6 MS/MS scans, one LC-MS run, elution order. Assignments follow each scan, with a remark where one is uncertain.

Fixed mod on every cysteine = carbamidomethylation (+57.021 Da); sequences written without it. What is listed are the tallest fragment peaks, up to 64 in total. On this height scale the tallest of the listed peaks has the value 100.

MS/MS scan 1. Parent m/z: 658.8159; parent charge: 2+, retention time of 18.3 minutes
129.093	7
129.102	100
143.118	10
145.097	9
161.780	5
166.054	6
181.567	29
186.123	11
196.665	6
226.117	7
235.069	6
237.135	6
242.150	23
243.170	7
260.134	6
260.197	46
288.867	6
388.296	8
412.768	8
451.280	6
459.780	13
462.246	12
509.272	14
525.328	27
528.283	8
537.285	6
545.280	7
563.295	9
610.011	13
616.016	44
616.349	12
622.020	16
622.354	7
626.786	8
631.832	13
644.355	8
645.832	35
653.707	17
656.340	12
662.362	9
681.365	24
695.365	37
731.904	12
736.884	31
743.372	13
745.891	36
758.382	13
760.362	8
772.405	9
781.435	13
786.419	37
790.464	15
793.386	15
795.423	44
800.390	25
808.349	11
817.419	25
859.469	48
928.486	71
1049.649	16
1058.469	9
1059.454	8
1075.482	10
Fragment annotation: none
Peptide matches: unknown

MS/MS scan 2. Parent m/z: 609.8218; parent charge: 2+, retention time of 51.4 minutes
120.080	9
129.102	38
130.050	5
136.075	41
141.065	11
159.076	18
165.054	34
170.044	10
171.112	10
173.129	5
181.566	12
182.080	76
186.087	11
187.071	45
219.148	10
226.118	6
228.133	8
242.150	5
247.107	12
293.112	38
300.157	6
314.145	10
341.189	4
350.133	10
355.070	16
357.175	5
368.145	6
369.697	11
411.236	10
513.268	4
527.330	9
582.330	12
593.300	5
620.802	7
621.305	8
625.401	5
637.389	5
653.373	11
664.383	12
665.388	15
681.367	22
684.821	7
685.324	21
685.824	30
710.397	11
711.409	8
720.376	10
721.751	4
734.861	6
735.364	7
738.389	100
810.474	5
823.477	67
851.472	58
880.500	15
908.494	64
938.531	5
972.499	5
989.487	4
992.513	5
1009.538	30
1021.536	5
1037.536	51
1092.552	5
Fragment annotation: none
Peptide matches: unidentified

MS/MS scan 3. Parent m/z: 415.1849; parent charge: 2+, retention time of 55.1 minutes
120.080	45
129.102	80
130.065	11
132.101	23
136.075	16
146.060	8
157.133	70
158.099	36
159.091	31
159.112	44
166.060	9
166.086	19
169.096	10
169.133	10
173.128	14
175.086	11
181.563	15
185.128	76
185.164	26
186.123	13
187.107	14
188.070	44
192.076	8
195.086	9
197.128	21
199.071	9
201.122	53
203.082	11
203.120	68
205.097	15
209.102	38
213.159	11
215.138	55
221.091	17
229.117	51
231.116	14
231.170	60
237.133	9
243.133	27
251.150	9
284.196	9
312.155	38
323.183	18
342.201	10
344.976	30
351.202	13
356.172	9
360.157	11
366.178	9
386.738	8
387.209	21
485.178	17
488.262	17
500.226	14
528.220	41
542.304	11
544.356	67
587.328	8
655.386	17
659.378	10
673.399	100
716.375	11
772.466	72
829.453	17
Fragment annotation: imm F = 120.080, imm W = 159.091, y1 = 205.097, b2 = 209.102, b3 = 356.172, a5 = 500.226, b5 = 528.220
Peptide matches:
- AHFDGPW: 55%

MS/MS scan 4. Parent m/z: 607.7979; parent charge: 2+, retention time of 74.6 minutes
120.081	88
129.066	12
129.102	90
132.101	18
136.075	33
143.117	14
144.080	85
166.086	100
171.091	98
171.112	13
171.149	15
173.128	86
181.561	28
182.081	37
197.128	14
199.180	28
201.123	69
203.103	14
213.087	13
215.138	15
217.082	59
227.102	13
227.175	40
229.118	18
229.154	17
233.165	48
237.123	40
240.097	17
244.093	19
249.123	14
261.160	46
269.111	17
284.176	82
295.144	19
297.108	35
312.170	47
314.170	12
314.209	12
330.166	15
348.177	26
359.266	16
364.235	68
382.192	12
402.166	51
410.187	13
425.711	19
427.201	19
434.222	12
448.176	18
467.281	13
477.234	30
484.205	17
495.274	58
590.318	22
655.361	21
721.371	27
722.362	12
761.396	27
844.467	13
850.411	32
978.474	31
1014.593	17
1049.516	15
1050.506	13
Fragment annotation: imm F = 120.081, y1 = 166.086, a2 = 199.180, b2 = 227.175, y2 = 237.123, b3 = 364.235, int(LHM) = 382.192, b7 2+ = 425.711, a4 = 467.281, int(PEEQ) = 484.205, b4 = 495.274, b6 = 721.371, b7 = 850.411, b8 = 978.474, b9 = 1049.516
Peptide matches:
- LLHMPEEQAF: 99%
Elemental formula: C55H83N13O16S

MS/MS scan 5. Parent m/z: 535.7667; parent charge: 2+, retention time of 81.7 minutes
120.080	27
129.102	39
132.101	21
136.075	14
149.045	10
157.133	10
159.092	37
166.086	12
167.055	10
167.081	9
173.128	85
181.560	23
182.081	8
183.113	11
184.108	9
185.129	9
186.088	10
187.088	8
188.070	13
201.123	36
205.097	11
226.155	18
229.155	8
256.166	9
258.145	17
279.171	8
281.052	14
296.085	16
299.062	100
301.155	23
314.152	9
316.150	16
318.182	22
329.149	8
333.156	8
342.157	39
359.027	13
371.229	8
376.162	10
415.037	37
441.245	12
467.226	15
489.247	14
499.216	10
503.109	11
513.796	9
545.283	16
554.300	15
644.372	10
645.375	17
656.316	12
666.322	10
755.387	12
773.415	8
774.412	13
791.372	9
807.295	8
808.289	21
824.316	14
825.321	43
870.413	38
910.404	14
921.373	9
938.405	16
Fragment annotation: imm W = 159.092, a2 = 173.128, b2-H2O = 183.113, y1-H2O = 187.088, b2 = 201.123, y1 = 205.097, b3 = 316.150, y2 = 342.157, y5 = 656.316, y6 = 755.387, y7 = 870.413
Peptide matches:
- SLDVNSIHW: 95%
Elemental formula: C48H71N13O15
Organism: Homo sapiens

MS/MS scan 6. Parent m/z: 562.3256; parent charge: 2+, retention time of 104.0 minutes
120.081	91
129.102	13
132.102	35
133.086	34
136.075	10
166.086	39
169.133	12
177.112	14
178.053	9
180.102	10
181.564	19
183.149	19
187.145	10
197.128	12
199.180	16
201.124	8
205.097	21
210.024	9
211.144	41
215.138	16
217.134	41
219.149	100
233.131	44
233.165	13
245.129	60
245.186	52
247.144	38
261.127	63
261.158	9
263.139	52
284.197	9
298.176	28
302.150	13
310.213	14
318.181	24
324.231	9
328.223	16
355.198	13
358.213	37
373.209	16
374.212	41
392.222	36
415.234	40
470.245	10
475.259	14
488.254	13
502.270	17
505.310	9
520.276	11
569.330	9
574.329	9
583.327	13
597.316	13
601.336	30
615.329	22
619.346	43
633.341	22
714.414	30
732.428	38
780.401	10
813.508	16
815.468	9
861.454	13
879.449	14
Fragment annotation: imm F = 120.081, y1 = 132.102, a2 = 219.149, y2 = 245.186, b2 = 247.144, y3-CH4SO = 328.223, int(GTTL) = 373.209, y3-H2O = 374.212, y3 = 392.222, int(TLIM[Oxidation]) = 475.259, b5-H2O = 488.254, y4 = 505.310, b6-H2O = 601.336, b6 = 619.346, b7-H2O = 714.414, b7 = 732.428, y8-CH4SO = 813.508, b8-CH4SO = 815.468, b8-H2O = 861.454
Peptide matches:
- VFGTTLIM[Oxidation]LL: 95%
Elemental formula: C53H90N10O14S
Organism: Homo sapiens

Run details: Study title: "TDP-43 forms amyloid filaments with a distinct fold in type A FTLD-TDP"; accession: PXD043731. Sample: Homo sapiens. The study determines cryo-EM structures of assembled TDP-43 filaments from prefrontal cortex of individuals with type A FTLD-TDP. Mass spectrometry of the sarkosyl-insoluble, pronase-treated filament fraction was used to identify post-translational modifications of assembled TDP-43. The two runs are STAGE-tip fractions of chymotryptic digests; there is no control group. Digestion of the proteins employed chymotrypsin. Data were collected with HCD fragmentation on Orbitrap Eclipse.